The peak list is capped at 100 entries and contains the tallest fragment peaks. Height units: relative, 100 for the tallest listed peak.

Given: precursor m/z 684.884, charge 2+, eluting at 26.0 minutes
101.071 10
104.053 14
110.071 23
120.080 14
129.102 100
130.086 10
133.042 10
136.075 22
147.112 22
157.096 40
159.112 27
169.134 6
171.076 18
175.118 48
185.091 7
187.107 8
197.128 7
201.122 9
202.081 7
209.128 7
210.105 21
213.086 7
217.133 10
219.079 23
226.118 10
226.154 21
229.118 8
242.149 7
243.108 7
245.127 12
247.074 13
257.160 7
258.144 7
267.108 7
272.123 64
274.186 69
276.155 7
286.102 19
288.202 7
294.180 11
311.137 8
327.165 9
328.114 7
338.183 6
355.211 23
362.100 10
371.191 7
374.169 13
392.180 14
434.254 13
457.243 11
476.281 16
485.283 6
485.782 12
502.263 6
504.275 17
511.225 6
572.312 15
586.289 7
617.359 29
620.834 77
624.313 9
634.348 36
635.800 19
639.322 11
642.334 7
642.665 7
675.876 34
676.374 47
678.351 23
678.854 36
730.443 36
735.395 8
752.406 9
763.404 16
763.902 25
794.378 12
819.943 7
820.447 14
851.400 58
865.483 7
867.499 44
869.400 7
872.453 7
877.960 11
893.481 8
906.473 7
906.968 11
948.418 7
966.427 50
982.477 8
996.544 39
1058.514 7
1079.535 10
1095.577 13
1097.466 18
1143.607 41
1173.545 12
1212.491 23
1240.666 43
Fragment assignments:
| m/z | ion |
|---|---|
| 620.834 | y10 2+ |
| 274.186 | y2 |
| 175.118 | y1 |
| 676.374 | p-NH3 2+ |
| 867.499 | y7 |
| 1240.666 | y10 |
| 1143.607 | y9 |
| 996.544 | y8 |
| 730.443 | y6 |
| 675.876 | p-H2O 2+ |
| 617.359 | y5 |
| 355.211 | b3-H2O |
| 110.071 | Imm-H |
| 226.154 | b2 |
| 504.275 | y4 |
| 572.312 | y9 2+ |
| 120.080 | Imm-F |
| 1095.577 | b9 |
| 374.169 | int PFE |
| 434.254 | y7 2+ |
| 639.322 | b5 |
| 624.313 | int PFEHI |
| 752.406 | b6 |
| 209.128 | b2-NH3 |
| 865.483 | b7 |
| 257.160 | y2-NH3 |
| 511.225 | int PFEH |
| 502.263 | b4 |
Shortlist:
1) KPFEHIITEVR 0.99
PTMs: none
Chemical formula: C63H101N17O17
Calculated monoisotopic mass: 1367.7561 Da
Bond coverage: 9 of 10
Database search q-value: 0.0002
Protein match: Enoyl-CoA hydratase, mitochondrial (LOC116298439, A0A6P8IBE5)
Residues: 35-45
Observed mass: 1367.753 Da
Specificity: one end was not made by the enzyme
Residues whose order the peaks leave open: T8-E9

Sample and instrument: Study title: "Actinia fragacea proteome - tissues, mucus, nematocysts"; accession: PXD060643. This one is from Actinia fragacea. Sample conditions: extract: SDT buffer protein extract, trypsin digest. Enzyme: trypsin. Acquired on Q Exactive HF.